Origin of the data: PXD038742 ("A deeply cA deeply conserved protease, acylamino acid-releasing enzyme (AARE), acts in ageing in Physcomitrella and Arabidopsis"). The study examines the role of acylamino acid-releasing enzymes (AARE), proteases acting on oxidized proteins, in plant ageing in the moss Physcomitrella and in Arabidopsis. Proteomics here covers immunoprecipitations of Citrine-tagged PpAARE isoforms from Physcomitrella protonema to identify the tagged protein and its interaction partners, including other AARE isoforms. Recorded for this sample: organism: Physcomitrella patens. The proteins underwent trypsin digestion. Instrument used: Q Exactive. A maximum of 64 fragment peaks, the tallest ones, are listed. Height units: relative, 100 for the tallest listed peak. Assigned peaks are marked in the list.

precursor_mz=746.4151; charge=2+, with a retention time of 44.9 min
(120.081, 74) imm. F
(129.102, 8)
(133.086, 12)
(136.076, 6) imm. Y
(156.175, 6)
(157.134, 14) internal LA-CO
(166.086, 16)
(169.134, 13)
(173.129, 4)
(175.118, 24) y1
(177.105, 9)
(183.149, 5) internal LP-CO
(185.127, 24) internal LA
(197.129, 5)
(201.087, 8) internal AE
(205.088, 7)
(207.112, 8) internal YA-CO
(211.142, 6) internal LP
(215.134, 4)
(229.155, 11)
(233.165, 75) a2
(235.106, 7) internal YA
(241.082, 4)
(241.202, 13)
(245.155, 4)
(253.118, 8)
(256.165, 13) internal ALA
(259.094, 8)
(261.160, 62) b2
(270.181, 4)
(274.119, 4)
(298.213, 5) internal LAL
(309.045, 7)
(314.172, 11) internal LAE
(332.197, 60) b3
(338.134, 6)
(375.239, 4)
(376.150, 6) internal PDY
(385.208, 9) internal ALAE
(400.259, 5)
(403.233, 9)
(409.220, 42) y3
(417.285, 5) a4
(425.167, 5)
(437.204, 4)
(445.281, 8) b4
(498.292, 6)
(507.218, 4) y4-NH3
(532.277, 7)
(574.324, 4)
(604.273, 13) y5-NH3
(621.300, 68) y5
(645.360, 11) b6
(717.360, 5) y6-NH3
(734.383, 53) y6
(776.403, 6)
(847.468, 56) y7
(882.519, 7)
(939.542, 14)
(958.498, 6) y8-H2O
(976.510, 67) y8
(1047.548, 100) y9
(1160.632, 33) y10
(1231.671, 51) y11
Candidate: FLALAEILPDYAR (0.50); FIALAEILPDYAR (0.50)
Precursor neutral mass: 1490.816 Da